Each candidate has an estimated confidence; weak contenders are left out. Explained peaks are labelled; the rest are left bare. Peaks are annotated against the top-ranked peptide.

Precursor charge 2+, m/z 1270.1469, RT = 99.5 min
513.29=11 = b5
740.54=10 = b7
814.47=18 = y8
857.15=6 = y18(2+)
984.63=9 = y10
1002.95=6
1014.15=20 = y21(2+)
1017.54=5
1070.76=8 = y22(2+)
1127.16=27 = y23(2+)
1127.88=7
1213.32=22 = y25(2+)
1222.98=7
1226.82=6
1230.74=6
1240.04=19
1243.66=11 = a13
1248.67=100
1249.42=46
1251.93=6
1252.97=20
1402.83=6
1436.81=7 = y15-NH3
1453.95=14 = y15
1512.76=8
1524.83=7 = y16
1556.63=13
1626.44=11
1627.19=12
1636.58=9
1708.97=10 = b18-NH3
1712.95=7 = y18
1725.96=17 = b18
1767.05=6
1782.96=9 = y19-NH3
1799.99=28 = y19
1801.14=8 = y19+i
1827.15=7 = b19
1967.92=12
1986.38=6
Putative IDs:
1. (carb)-AGDIINISSTAGQRGAAVTSAYSASK | very low, 35%

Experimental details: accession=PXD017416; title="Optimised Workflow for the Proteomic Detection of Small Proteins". The specimen is from Bacillus subtilis subsp. subtilis str. 168. Experimental condition: strain: 168 trp+; material: cells; extract: Lys-C digest; method: LTQ Orbitrap Elite, CID. Dissociation method: CID. Fragment m/z values are accurate only to about 0.5.